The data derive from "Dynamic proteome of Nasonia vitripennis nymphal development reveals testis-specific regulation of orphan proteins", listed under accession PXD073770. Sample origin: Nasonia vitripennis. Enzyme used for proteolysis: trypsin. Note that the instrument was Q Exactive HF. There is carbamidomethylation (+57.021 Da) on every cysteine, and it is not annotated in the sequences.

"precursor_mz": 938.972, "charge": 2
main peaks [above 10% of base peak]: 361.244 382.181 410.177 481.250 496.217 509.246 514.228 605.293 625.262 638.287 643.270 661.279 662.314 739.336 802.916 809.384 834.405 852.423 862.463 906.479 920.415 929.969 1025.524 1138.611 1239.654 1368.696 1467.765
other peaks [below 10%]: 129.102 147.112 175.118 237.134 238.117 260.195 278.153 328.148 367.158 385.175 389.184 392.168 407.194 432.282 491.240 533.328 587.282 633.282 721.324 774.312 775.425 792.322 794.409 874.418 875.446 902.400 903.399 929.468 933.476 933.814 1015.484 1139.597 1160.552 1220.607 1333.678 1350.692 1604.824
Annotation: {"y1": 147.112, "y2": 260.195, "y3": 361.244, "y4": 432.282, "y5": 533.328, "y7": 775.425, "y8": 862.463, "y9": 1025.524, "y10": 1138.611, "y11": 1239.654, "y12": 1368.696, "y13": 1467.765, "y14": 1604.824, "y14^2": 802.916, "b4": 410.177, "b5": 509.246, "b6": 638.287, "b7": 739.336, "b8": 852.423, "b9": 1015.484, "b15^2": 809.384, "y1-H2O": 129.102, "y12-H2O": 1350.692, "y14-NH3^2": 794.409, "b4-H2O": 392.168, "b5-H2O": 491.240, "b7-H2O": 721.324, "b8-H2O": 834.405, "a4": 382.181, "a5": 481.250, "precursor-H2O^2": 929.969, "internal-HV": 237.134}
Proposed peptide: GSQHVETIYSNQTATLK (very strong)
Theoretical neutral mass: 1875.9327 Da; Backbone bonds with an ion: 13 of 16; Residues whose order the peaks leave open: G1-Q3, N11-Q12